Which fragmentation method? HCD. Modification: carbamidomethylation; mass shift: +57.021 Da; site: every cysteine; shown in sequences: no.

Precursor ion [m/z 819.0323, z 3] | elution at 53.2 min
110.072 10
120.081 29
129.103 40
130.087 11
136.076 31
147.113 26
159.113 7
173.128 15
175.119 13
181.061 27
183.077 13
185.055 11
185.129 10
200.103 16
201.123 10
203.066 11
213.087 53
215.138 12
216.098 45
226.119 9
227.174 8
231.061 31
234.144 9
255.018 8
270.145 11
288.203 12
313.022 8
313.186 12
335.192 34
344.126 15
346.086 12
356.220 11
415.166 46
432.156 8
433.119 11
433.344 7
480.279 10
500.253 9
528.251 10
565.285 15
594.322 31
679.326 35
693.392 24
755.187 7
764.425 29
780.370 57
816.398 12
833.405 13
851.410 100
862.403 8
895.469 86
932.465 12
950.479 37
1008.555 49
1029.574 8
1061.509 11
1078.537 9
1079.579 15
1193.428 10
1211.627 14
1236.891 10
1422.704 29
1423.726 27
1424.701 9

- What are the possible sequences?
  1) DDDSSEAMNDILAQVATNTETSK (prob. 0.99)

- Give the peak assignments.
  * 129.103 = y1-H2O
* 130.087 = y1-NH3
* 147.113 = y1
* 203.066 = a2
* 231.061 = b2
* 234.144 = y2
* 313.186 = LAQ internal
* 335.192 = y3
* 346.086 = b3
* 432.156 = AMND internal
* 433.119 = b4
* 565.285 = y5
* 679.326 = y6
* 780.370 = y7
* 833.405 = y8-H2O
* 851.410 = y8
* 932.465 = y9-H2O
* 950.479 = y9
* 1061.509 = y10-NH3
* 1078.537 = y10
* 1193.428 = b11

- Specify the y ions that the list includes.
  y1, y2, y3, y5, y6, y7, y8, y9 and y10.

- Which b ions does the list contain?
  b2, b3, b4 and b11.

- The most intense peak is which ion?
  The peak at m/z 851.410 belongs to y8, i.e. the last 8 residues (ATNTETSK), charge 1+.

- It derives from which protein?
  AP-1 complex subunit gamma-1 (AP1G1, O43747), residues 260 to 282.